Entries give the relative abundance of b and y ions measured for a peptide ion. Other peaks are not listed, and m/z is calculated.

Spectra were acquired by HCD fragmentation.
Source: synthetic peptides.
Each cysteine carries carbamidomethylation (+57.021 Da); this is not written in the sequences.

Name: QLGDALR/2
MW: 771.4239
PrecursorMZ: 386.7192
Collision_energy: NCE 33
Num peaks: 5
175.119 100 y1
242.150 2 b2
288.203 9 y2
359.240 15 y3
474.267 55 y4

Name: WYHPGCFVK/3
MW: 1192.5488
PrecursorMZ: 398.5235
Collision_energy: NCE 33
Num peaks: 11
147.113 73 y1
197.128 26 y3 2+
246.181 24 y2
350.150 3 b2
354.181 24 y6 2+
393.250 15 y3
487.209 9 b3
553.280 14 y4
610.302 47 y5
641.283 9 b5
707.354 100 y6

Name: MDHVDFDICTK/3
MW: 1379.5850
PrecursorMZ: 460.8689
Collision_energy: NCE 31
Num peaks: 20
147.113 89 y1
204.599 11 y3 2+
247.075 2 b2
248.160 56 y2
261.141 19 y4 2+
299.618 3 b5 2+
384.134 29 b3
408.191 100 y3
430.666 7 b7 2+
483.202 21 b4
521.275 62 y4
567.766 9 y9 2+
598.229 39 b5
625.280 15 y10 2+
636.302 41 y5
745.297 21 b6
783.371 9 y6
860.324 32 b7
898.398 10 y7
997.466 11 y8

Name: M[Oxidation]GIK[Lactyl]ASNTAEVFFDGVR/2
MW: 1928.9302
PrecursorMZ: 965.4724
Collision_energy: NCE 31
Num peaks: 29
175.119 41 y1
205.064 45 b2
274.187 4 y2
318.148 100 b3
331.209 79 y3
446.236 27 y4
518.264 23 b4
520.264 3 y9 2+
589.301 20 b5
593.304 21 y5
676.333 3 b6
740.373 33 y6
790.376 10 b7
800.372 4 b14 2+
806.902 1 y14 2+
839.441 30 y7
878.417 3 b16 2+
891.424 8 b8
962.461 9 b9
968.484 15 y8
1039.521 27 y9
1091.504 5 b10
1140.568 25 y10
1254.611 17 y11
1337.641 1 b12
1341.643 52 y12
1412.680 52 y13
1612.797 22 y14
1755.826 1 b16

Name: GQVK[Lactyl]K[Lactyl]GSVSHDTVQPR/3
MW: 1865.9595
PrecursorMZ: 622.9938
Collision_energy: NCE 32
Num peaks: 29
175.119 17 y1
186.087 100 b2
243.140 1 b4 2+
250.153 1 y4 2+
285.156 17 b3
343.198 1 b5 2+
400.230 7 y3
426.720 12 y7 2+
470.236 10 y8 2+
485.272 6 b4
508.275 1 b9 2+
519.770 3 y9 2+
563.286 10 y10 2+
576.804 1 b10 2+
591.797 51 y11 2+
600.346 25 y5
634.318 1 b11 2+
684.841 1 b12 2+
685.388 2 b5
691.855 70 y12 2+
715.373 24 y6
791.913 54 y13 2+
841.447 29 y14 2+
852.432 12 y7
939.464 22 y8
1038.533 4 y9
1125.565 4 y10
1182.586 19 y11
1382.702 3 y12

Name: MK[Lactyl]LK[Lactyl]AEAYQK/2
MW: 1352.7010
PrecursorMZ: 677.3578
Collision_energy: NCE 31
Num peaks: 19
147.113 36 y1
275.171 18 y2
332.164 100 b2
438.235 24 y3
445.248 34 b3
455.237 7 y7 2+
509.272 27 y4
511.779 3 y8 2+
611.838 13 y9 2+
638.314 22 y5
645.364 5 b4
709.352 59 y6
716.401 1 b5
845.444 2 b6
909.468 69 y7
916.481 3 b7
1022.552 87 y8
1079.544 2 b8
1222.668 5 y9